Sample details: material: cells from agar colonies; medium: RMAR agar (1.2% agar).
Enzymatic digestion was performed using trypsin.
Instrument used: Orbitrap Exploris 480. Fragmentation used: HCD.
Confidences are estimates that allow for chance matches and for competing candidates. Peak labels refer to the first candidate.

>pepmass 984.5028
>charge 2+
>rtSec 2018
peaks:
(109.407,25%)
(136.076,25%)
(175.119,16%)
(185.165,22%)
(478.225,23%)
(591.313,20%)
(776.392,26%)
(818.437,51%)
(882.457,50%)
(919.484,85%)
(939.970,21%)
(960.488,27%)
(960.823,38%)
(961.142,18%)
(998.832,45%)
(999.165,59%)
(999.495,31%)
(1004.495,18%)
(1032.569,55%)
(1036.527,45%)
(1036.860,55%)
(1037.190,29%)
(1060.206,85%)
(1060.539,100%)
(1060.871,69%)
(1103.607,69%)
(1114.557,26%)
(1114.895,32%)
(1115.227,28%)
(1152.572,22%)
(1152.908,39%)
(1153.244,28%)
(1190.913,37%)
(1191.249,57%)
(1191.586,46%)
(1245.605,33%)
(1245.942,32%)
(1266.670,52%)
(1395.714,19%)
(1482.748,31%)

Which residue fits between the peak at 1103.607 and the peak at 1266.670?
The peaks are 163.063 apart, matching tyrosine (Y) with residue mass 163.063.

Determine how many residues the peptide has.
A total of 19 residues.

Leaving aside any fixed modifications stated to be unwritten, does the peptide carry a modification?
No, nothing to report.

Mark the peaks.
136.076 [Y immonium]; 175.119 [y1+]; 185.165 [a2+]; 478.225 [y4+]; 591.313 [y5+]; 818.437 [y8+]; 919.484 [y9+]; 1032.569 [y10+]; 1103.607 [y11+]; 1266.670 [y12+]; 1395.714 [y13+]; 1482.748 [y14+]

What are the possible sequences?
1. LVDGTSEYALTGAVLSTDR: 0.99

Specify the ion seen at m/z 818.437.
That's y8+ at m/z 818.437, in other words the last 8 residues (GAVLSTDR), charge 1+.

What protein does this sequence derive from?
L-glutamate gamma-semialdehyde dehydrogenase (Celly_0635, F0RB68, Cellulophaga lytica), residues 448 to 466.